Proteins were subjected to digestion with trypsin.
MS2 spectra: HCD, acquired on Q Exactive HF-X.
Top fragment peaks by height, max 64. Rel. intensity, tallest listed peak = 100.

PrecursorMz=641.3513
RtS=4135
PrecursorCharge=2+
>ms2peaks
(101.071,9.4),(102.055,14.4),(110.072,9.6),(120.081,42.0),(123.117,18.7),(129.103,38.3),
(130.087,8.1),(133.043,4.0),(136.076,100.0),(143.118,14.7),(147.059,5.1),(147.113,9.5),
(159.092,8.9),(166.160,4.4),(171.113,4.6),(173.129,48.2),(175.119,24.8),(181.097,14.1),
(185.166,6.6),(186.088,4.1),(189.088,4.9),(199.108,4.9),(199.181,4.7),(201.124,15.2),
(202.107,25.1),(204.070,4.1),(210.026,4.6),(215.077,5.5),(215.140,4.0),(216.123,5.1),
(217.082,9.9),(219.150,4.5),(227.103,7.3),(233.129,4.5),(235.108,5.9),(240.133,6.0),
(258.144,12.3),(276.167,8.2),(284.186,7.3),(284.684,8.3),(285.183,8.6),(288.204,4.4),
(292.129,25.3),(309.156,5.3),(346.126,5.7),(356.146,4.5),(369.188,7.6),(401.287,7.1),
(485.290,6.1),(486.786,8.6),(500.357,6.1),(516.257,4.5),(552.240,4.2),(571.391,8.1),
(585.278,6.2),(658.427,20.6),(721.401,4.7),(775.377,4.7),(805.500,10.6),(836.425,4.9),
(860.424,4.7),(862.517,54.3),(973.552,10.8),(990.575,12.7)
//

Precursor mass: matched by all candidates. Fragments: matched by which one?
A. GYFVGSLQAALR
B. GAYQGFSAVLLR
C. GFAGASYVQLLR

B
The b and y ions that match come to 2 for A, 10 for B and 3 for C.

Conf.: 0.99
Matched peaks: 101.071 -> a2+, 120.081 -> Imm-F, 136.076 -> Imm-Y, 143.118 -> internal AV-CO, 171.113 -> internal AV, 175.119 -> y1+, 186.088 -> internal QG, 235.108 -> internal AY, 240.133 -> internal SAV-H2O, 258.144 -> internal SAV, 288.204 -> y2+, 292.129 -> b3+, 401.287 -> y3+, 486.786 -> y9-H2O++, 500.357 -> y4+, 571.391 -> y5+, 658.427 -> y6+, 805.500 -> y7+, 862.517 -> y8+, 973.552 -> y9-NH3+, 990.575 -> y9+